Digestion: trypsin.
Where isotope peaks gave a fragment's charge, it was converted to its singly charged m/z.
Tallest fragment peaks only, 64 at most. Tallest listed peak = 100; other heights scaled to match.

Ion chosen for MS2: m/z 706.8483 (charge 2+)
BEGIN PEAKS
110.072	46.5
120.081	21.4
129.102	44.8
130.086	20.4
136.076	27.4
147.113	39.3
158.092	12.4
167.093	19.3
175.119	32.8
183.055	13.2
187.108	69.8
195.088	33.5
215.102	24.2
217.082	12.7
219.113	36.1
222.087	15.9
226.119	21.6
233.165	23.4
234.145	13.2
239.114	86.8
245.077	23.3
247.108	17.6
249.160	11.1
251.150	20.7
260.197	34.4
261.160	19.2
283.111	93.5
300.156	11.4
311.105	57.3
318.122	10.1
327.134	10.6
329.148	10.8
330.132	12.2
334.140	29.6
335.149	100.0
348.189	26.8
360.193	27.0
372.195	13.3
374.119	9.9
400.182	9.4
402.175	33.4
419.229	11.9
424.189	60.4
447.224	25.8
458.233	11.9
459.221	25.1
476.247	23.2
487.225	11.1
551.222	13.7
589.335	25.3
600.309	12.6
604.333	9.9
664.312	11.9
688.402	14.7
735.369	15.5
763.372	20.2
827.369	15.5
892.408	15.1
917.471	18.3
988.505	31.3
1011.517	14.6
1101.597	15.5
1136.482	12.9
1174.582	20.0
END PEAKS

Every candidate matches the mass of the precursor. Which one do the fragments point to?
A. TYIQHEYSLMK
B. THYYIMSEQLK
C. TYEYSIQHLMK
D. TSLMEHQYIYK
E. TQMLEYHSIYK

B: THYYIMSEQLK. Matched b and y ions: 1 for A, 8 for B, 1 for C, 2 for D and 1 for E.

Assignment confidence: 0.99
Annotation: 147.113 (y1), 260.197 (y2), 604.333 (y5), 735.369 (y6), 1011.517 (y8), 1174.582 (y9), 239.114 (b2), 402.175 (b3), 129.102 (y1-H2O), 130.086 (y1-NH3), 1136.482 (b9-NH3), 110.072 (immonium H), 136.076 (immonium Y)